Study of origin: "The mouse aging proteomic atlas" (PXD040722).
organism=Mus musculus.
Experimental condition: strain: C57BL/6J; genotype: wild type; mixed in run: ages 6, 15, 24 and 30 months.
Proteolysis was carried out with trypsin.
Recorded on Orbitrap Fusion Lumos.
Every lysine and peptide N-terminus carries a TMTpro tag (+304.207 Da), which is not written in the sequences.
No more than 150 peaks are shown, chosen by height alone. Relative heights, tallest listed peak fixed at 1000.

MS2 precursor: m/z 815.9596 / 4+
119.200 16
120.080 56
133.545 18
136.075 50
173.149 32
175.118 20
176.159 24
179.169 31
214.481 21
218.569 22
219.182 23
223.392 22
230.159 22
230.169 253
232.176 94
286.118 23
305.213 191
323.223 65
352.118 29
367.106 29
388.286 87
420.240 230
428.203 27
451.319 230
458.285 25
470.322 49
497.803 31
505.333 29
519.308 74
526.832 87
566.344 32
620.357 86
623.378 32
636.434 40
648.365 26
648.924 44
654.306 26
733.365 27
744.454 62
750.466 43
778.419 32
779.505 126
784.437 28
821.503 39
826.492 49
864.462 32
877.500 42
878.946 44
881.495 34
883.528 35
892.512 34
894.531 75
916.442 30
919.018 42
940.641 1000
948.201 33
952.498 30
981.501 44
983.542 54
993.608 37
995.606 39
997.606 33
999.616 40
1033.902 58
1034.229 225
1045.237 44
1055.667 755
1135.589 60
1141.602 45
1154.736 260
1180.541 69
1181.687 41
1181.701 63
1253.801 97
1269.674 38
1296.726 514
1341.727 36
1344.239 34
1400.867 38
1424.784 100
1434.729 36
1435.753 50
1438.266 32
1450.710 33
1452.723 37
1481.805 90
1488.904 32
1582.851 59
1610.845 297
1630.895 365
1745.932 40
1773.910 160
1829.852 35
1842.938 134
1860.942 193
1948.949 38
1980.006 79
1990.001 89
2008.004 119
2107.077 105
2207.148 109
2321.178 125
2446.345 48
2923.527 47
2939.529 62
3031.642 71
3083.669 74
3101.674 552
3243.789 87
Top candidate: DVTKEDQGEYSFVVDGKK 99%
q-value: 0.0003
Species: Mus musculus
Residues the ladder does not order: G16-K17
Assignments: y3 (940.64), y4 (1055.67), b6 (1296.73), b9 (1610.85), y5 (1154.74), b1 (420.24), y1 (451.32), b11 (1860.94), tag ion (305.21), b10 (1773.91), b11-H2O (1842.94), b15 (2321.18), b12 (2008.00), b13 (2107.08), b7 (1424.78), y6 (1253.80), b8 (1481.81), b12-H2O (1990.00), b4++ (526.83), b3 (620.36), a12 (1980.01), b2 (519.31), b5 (1181.70), y8++ (744.45), a9 (1582.85), imm. F (120.08), imm. Y (136.08), b10-NH3++ (878.95), y11++ (919.02), y7 (1400.87), y10-H2O++ (881.50), int TKED (778.42)